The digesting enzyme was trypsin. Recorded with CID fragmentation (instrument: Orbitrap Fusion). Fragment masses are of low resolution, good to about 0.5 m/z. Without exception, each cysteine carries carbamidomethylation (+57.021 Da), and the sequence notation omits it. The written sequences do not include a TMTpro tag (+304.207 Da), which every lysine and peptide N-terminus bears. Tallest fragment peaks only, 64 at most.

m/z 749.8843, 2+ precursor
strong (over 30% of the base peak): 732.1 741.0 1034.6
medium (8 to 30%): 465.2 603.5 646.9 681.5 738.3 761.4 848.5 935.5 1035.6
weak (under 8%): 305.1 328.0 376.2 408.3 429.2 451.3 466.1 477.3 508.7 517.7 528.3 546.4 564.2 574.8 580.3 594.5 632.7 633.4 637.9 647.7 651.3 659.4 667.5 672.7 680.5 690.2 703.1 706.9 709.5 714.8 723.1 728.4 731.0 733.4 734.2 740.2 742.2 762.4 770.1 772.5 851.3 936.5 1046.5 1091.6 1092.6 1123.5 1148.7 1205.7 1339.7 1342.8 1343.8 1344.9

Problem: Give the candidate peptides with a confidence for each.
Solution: ATGGGLSSVGGGSST (prob. 99%)

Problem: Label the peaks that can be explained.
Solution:
- 376.2: b1
- 408.3: y5
- 465.2: y6
- 466.1: y6 13C
- 477.3: b2
- 564.2: y7
- 651.3: y8
- 733.4: a6
- 738.3: y9
- 741.0: precursor-18^2
- 761.4: b6
- 762.4: b6 13C
- 848.5: b7
- 851.3: y10
- 935.5: b8
- 936.5: b8 13C
- 1034.6: b9
- 1035.6: b9 13C
- 1091.6: b10
- 1092.6: b10 13C
- 1123.5: y14
- 1148.7: b11
- 1205.7: b12

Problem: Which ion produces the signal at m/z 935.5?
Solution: Ion: b8. m/z: 935.5. Corresponds to the first 8 residues (ATGGGLSS), charge 1+.